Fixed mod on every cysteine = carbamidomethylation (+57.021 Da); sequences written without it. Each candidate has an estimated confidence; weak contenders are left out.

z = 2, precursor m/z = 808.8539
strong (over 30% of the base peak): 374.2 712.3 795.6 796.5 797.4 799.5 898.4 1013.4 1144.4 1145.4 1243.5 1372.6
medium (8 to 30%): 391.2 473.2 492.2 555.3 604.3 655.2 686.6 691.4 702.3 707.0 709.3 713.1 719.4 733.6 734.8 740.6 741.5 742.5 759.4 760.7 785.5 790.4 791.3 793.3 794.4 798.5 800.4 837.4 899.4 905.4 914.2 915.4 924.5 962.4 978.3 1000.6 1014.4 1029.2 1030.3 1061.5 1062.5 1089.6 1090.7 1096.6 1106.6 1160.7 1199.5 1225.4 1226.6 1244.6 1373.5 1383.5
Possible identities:
  MLEVMDWGEYESK (99%)
Mods: none; Formula: C71H105N15O24S2; Error: +2.1 ppm; Protein's organism: Ceratopteris richardii
Assigned peaks:
1144.4	y9
1013.4	y8
712.3	y6
1243.5	y10
898.4	y7
1145.4	y9 M+1
799.5	p-H2O++
1372.6	y11
374.2	b3
905.4	b7
1014.4	y8 M+1
473.2	b4
1244.6	y10 M+1
899.4	y7 M+1
1373.5	y11 M+1
655.2	y5
713.1	y6 M+1
719.4	b6
604.3	b5
962.4	b8
1383.5	b11

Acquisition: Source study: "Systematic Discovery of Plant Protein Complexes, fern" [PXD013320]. Species of origin: Ceratopteris richardii. Experimental condition: run type: fraction series; material: frond extract; extract: native extract, size exclusion chromatography. The proteins were cleaved with trypsin. The instrument in this experiment was Orbitrap Fusion. Fragment m/z values are accurate only to about 0.5.